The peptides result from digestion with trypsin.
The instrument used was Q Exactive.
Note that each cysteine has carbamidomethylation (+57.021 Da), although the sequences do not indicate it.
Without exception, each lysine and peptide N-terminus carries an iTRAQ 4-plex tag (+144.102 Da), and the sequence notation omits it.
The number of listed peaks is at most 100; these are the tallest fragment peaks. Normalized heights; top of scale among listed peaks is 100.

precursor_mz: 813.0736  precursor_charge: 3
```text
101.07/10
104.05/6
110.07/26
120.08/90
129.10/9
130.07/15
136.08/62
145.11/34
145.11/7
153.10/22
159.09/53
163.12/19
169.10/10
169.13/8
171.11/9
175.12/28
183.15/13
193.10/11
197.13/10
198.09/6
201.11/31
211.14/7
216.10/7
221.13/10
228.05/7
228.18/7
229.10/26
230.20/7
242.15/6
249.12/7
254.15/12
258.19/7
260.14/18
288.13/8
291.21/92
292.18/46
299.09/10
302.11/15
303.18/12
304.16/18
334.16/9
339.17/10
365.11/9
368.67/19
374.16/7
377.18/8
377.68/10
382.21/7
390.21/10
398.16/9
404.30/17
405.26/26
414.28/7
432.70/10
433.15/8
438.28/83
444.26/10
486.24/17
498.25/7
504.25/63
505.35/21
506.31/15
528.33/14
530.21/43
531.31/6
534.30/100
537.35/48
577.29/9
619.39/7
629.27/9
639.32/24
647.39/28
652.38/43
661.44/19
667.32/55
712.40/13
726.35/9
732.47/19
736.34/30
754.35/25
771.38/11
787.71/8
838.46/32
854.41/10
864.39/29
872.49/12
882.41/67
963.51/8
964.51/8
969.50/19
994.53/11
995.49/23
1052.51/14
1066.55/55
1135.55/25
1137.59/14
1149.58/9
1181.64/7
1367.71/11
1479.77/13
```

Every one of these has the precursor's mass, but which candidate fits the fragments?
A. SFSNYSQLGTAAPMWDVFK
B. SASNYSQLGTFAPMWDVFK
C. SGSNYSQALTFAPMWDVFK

The answer is B.

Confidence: confident
Matched peaks:
291.21 y1 +K
438.28 y2 +F
537.35 y3 +V
652.38 y4 +D
838.46 y5 +W
969.50 y6 +M
1066.55 y7 +P
1137.59 y8 +A
303.18 b2 +SA
390.21 b3 +S
504.25 b4 +N
667.32 b5 +Y
754.35 b6 +S
882.41 b7 +Q
995.49 b8 +L
1052.51 b9 +G
486.24 b4-H2O
736.34 b6-H2O
864.39 b7-H2O
1135.55 b10-H2O
639.32 a5
726.35 a6
854.41 a7
169.10 int. AP
171.11 int. LG
198.09 int. SQ-H2O
201.11 int. PM-CO
216.10 int. SQ
221.13 int. TF-CO
229.10 int. PM
242.15 int. QL
249.12 int. TF
302.11 int. WD
377.18 int. GTFA
433.15 int. MWD
530.21 int. PMWD
629.27 int. PMWDV
101.07 Imm-Q
104.05 Imm-M
120.08 Imm-F
136.08 Imm-Y
159.09 Imm-W
145.11 whole tag